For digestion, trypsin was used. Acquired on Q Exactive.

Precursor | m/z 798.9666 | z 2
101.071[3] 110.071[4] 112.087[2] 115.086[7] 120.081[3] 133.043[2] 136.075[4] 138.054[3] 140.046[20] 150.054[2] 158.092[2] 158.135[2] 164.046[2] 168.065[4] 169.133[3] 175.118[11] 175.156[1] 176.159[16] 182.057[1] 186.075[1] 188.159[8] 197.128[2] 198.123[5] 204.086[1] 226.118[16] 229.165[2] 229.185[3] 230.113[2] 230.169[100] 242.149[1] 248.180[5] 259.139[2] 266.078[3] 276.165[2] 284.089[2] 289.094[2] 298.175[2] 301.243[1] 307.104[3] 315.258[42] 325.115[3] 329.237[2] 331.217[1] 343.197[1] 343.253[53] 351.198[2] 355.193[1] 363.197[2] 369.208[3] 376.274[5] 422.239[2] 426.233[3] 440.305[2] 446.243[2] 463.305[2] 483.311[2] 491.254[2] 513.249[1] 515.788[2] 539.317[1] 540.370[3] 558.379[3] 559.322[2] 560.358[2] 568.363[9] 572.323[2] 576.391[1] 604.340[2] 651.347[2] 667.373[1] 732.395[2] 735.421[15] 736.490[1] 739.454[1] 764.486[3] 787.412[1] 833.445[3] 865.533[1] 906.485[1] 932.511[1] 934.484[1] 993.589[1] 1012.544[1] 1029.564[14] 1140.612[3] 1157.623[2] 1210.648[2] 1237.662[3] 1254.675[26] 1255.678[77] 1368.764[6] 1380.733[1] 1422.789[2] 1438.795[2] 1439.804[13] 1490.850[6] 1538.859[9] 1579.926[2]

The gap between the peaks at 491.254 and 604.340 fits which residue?
The residue mass of leucine or isoleucine (L/I) is 113.084, which matches the gap of 113.086.

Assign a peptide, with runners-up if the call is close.
[TMT6plex]-LPQPVTQLQSTR, confident, 99%

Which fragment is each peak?
175.118 [y1], 276.165 [y2], 363.197 [y3], 491.254 [y4], 604.340 [y5], 732.395 [y6], 833.445 [y7], 932.511 [y8], 1029.564 [y9], 1157.623 [y10], 1254.675 [y11], 343.253 [b1], 440.305 [b2], 568.363 [b3], 764.486 [b5], 865.533 [b6], 993.589 [b7], 158.092 [y1-NH3], 259.139 [y2-NH3], 1012.544 [y9-NH3], 315.258 [a1], 540.370 [a3], 736.490 [a5], 298.175 [PVT internal], 343.197 [TQL internal], 422.239 [PQPV internal], 426.233 [QPVT internal], 539.317 [PVTQL internal], 651.347 [PQPVTQ internal], 667.373 [PVTQLQ internal], 101.071 [Q immonium], 112.087 [R-NH3 immonium], 230.169 [cleaved tag]

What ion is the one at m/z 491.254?
For m/z 491.254, the assignment is y4: the last 4 residues (QSTR), charge 1+.

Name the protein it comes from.
Piwi2 (A0A286RTI8), residues 365 to 376 (other genes whose proteins hold it: 1).